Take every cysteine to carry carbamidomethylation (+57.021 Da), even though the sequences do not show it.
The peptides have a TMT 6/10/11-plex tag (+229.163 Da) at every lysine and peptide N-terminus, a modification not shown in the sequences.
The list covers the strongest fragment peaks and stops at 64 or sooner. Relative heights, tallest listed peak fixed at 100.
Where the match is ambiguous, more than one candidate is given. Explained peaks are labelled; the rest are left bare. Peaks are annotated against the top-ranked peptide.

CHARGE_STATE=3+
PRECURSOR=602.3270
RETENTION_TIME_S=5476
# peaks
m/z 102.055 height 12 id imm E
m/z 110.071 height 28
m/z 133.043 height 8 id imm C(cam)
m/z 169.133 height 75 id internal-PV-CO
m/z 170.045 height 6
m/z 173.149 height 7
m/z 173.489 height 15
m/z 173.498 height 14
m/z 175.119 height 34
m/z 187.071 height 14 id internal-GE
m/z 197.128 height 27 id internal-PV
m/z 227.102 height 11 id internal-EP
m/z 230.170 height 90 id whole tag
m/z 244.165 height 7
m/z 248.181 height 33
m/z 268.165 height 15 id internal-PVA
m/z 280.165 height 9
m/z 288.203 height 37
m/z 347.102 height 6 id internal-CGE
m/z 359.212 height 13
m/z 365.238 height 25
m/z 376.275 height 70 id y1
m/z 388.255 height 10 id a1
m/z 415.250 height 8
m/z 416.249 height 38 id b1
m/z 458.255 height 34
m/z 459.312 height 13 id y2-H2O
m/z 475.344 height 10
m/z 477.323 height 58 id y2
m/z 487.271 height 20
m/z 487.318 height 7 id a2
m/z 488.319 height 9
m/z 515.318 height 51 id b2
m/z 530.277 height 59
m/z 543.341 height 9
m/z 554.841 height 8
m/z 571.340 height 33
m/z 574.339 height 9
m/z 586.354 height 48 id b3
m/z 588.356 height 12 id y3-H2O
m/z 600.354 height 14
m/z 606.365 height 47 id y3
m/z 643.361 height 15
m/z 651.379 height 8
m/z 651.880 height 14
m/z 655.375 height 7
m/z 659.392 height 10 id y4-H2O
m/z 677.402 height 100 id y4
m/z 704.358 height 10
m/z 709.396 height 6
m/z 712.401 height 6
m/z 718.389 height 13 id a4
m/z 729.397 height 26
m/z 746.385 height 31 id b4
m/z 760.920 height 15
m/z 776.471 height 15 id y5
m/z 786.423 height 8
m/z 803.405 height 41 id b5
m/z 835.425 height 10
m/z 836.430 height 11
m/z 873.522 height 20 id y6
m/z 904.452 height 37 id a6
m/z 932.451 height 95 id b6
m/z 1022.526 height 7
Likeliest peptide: WVACGEPVAETK
Chance of being right: 0.99
Modified residues: only the fixed ones
Intensity explained: 62%
Cleavages seen: 11 of 11
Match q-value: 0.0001
Precursor neutral mass: 1803.959 Da

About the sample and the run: The sample was prepared from Sus scrofa domesticus. Experimental condition: strain: Large White; material: myocardial tissue. Digestion: trypsin. Fragment spectra were generated by HCD and measured on Orbitrap Fusion.